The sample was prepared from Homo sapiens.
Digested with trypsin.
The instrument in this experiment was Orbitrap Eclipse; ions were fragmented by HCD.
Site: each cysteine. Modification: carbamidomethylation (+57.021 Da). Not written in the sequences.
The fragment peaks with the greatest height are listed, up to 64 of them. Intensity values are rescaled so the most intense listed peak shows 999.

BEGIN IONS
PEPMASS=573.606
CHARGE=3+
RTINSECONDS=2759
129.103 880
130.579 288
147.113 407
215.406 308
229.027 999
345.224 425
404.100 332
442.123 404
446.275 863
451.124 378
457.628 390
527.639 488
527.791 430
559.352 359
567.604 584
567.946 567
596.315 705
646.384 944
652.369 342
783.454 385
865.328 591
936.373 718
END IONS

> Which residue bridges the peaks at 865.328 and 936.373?
The observed gap, 71.045, agrees with the residue mass of alanine (A), 71.037.

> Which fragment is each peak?
345.224 y3; 446.275 y4; 559.352 y5; 646.384 y6; 783.454 y7; 527.791 y10^2; 596.315 y11^2; 865.328 b8; 936.373 b9; 567.604 parent-H2O^3

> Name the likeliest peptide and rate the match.
(-17.03)-QESAEHEAAHSLTLGR (confidence 0.99)

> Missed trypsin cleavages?
No, none.

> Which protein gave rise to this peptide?
Spectrin beta chain, non-erythrocytic 4 (SPTBN4, Q9H254), residues 2270 to 2285.